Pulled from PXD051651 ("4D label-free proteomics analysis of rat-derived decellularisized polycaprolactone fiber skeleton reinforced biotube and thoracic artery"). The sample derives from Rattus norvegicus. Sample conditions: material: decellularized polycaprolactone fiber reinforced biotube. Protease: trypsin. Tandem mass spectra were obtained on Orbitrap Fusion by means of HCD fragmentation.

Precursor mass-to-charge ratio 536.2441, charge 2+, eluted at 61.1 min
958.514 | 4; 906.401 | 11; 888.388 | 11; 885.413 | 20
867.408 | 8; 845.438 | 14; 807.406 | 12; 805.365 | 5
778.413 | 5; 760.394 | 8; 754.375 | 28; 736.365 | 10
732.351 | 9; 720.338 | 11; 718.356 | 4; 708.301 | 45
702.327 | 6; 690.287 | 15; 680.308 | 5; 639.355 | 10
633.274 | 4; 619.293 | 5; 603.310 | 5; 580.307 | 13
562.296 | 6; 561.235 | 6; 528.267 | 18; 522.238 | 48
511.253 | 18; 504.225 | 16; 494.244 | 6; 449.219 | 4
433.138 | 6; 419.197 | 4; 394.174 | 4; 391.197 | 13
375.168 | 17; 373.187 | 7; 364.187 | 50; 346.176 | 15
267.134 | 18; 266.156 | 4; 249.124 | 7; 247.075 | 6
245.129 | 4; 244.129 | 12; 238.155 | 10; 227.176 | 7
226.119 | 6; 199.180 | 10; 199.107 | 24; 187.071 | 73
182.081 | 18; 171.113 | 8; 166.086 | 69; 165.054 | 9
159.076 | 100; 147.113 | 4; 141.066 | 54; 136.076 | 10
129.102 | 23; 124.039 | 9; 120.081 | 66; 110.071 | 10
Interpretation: GEMDKFPTF
Match confidence: high
Modified residues: none | Molecular formula: C49H70N10O15S | Matched intensity: 68% | Observed mass: 1070.474 Da | Order taken from the database: G1-E2
Peak identities:
Imm-F 120.081
a2 159.076
y1 166.086
internal PT-CO 171.113
b2 187.071
internal PT 199.107
internal DK 244.129
internal FP 245.129
internal MD 247.075
y2-H2O 249.124
y2 267.134
y3-H2O 346.176
y3 364.187
internal MDK 375.168
internal DKF 391.197
b7-H2O 2+ 394.174
b4 433.138
y4 511.253
internal MDKF 522.238
b5 561.235
y5 639.355
a6 680.308
b6-H2O 690.287
b6 708.301
y6-H2O 736.365
y6 754.375
y7-H2O 867.408
y7 885.413
b8-H2O 888.388
b8 906.401